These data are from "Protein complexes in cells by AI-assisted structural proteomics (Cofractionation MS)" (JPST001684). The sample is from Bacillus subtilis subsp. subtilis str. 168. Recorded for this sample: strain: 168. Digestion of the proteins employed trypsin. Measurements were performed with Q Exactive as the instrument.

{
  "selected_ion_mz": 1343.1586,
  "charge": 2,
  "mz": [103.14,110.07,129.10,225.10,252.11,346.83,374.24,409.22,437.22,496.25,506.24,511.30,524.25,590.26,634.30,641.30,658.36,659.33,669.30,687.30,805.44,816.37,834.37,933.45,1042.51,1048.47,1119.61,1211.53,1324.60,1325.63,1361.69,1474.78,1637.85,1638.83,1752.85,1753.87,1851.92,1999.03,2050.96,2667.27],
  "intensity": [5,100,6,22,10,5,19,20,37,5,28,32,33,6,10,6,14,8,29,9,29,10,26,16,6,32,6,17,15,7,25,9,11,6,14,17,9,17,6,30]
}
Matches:
* EAVHSYFVDYINQNTVFFHNLK, 99%
Modified residues: none | Chemical formula: C126H177N31O35 | Monoisotopic mass: 2684.3023 Da | Precursor mass error: +0.1 ppm | Share of listed intensity explained: 84% | Bonds covered: 13 of 21 | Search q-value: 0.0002 | Residues the ladder does not order: E1-H4, N12-Q13, N14-V16, N20-K22
Annotation: 110.07 -> imm. H; 129.10 -> y1-H2O; 225.10 -> int. HS; 252.11 -> int. HN; 374.24 -> y3; 409.22 -> a4; 437.22 -> b4; 496.25 -> a5; 506.24 -> b5-H2O; 511.30 -> y4; 524.25 -> b5; 658.36 -> y5; 669.30 -> b6-H2O; 687.30 -> b6; 805.44 -> y6; 816.37 -> b7-H2O; 834.37 -> b7; 933.45 -> b8; 1048.47 -> b9; 1119.61 -> y9; 1211.53 -> b10; 1324.60 -> b11; 1361.69 -> y11; 1474.78 -> y12; 1637.85 -> y13; 1752.85 -> y14; 1851.92 -> y15; 1999.03 -> y16